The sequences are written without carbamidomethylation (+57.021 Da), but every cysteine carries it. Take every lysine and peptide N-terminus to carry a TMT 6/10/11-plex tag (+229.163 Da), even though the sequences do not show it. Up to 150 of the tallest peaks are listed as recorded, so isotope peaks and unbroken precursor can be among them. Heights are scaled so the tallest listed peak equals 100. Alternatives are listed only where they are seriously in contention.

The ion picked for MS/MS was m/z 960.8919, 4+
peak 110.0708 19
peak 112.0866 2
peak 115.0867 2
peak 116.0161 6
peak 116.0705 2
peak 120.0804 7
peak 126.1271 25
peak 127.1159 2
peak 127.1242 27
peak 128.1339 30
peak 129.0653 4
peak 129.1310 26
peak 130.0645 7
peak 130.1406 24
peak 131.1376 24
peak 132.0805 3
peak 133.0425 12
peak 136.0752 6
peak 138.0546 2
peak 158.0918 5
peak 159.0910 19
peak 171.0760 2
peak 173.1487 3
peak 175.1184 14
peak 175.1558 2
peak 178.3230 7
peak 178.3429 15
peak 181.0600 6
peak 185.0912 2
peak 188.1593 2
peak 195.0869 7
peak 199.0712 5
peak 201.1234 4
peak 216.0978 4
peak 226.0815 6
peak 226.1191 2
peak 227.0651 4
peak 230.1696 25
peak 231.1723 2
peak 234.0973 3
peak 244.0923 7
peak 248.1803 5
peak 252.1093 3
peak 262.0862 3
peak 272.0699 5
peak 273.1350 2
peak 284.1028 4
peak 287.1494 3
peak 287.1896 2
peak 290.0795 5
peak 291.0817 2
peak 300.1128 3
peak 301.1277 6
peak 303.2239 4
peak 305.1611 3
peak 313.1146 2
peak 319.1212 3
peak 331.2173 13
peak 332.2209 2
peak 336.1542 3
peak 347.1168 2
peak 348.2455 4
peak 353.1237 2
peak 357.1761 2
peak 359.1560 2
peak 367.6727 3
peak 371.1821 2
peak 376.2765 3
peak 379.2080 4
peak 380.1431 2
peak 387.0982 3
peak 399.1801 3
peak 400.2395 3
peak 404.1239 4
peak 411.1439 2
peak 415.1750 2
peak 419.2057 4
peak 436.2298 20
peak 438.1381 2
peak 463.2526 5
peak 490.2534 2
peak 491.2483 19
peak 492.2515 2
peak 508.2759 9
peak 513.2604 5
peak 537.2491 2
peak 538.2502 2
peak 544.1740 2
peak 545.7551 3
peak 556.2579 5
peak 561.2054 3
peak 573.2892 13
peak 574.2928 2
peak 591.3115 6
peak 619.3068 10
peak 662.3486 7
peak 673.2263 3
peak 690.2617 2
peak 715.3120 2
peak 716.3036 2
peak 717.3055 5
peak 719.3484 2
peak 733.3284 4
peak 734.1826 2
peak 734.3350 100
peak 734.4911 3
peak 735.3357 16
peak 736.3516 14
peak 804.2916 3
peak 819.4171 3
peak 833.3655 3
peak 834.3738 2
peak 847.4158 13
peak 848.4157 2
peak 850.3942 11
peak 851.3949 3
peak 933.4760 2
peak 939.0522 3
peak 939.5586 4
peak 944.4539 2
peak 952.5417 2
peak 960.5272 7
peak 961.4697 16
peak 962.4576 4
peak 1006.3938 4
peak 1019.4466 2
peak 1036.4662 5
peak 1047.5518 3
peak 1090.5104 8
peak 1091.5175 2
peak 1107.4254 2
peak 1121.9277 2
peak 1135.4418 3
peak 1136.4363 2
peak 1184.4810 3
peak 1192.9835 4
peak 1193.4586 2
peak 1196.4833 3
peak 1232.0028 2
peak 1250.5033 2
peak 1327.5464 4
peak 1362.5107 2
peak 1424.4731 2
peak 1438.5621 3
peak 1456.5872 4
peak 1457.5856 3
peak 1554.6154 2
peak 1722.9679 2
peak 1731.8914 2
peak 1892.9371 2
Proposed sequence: TCQDINECETTNECREDEMCWNYHGGFR
Assignment confidence: very strong, 99%
Also possible: none found
Mods: only the fixed ones | Intensity explained: 70% | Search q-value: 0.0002 | Protein's organism: Homo sapiens | Precursor neutral mass: 3839.538 Da | Order not shown by the fragments: N6-E7, C8-D17, M19-C20, G26-F27
Interpreted peaks:
immonium H	110.0708
immonium R-NH3	112.0866
immonium F	120.0804
reporter ion	126.1271
reporter ion	127.1242
reporter ion	128.1339
reporter ion	129.1310
reporter ion	130.1406
reporter ion	131.1376
immonium C(cam)	133.0425
immonium Y	136.0752
y1-NH3	158.0918
immonium W	159.0910
y1	175.1184
int(HG)	195.0869
int(TN)	216.0978
tag ion	230.1696
tag ion iso1	231.1723
int(QD)	244.0923
int(HGG)	252.1093
int(EC-CO)	262.0862
int(EC-H2O)	272.0699
int(WN-CO)	273.1350
y5^2	287.1494
int(EC)	290.0795
int(EC) iso1	291.0817
int(WN)	301.1277
a1	303.2239
y2-NH3	305.1611
int(CW-CO)	319.1212
b1	331.2173
b1 iso1	332.2209
int(CW)	347.1168
int(QDI)	357.1761
y3	379.2080
int(HGGF)	399.1801
int(CQD)	404.1239
int(NYH)	415.1750
y4-NH3	419.2057
y4	436.2298
a2	463.2526
b2	491.2483
b2 iso1	492.2515
y5-NH3	556.2579
int(CRED)	561.2054
y5	573.2892
y5 iso1	574.2928
a3	591.3115
b3	619.3068
b4-NH3	717.3055
b4	734.3350
b4 iso1	735.3357
y6	736.3516
a5	819.4171
y7-NH3	833.3655
y7-NH3 iso1	834.3738
b5	847.4158
b5 iso1	848.4157
y7	850.3942
y7 iso1	851.3949
y8-NH3	1019.4466
y8	1036.4662
b7	1090.5104
b7 iso1	1091.5175
y17-NH3^2	1121.9277
b17^2	1192.9835
y10	1327.5464
y11	1456.5872
y11 iso1	1457.5856

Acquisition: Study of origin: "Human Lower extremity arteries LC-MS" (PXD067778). The analysed material came from Homo sapiens. Sample conditions: material: lower extremity artery. Proteins were cut into peptides with trypsin. Peptides were fragmented with HCD and the spectra were recorded on TripleTOF 5600.